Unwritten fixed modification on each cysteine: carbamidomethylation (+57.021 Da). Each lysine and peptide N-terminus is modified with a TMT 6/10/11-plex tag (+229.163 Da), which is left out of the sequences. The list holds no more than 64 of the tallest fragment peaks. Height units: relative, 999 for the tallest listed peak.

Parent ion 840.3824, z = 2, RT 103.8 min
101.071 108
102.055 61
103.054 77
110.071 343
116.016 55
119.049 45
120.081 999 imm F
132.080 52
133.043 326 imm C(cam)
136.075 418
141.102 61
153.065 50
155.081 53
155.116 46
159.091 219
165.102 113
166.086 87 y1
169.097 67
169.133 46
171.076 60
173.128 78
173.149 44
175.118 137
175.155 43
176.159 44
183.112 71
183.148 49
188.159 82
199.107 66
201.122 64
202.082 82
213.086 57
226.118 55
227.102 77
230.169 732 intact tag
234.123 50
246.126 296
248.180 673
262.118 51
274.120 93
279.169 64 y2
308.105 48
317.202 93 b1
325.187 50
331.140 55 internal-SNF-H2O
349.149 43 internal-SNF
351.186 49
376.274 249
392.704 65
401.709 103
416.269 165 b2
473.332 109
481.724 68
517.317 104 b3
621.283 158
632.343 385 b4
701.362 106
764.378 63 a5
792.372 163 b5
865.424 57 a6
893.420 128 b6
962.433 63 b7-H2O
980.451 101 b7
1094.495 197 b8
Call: SVTDCTSNFCLF [99%]
Formula: C69[13C]4H111N16[15N]O24S2
Monoisotopic mass: 1678.7534 Da
Precursor error: -1.9 ppm
Intensity explained: 43%
Bonds covered: 10 of 11
Source protein: Serotransferrin (TF, Q29443)
Location: 637-648
Observed mass: 1678.750 Da
Peptide ends: one end was not made by the enzyme
Order not fixed by the main ion series: F9-C10

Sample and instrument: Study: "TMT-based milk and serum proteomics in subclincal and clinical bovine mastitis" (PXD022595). The sample originates from Bos taurus. Recorded for this sample: material: serum. Peptides were generated by digestion with trypsin. MS used: Q Exactive.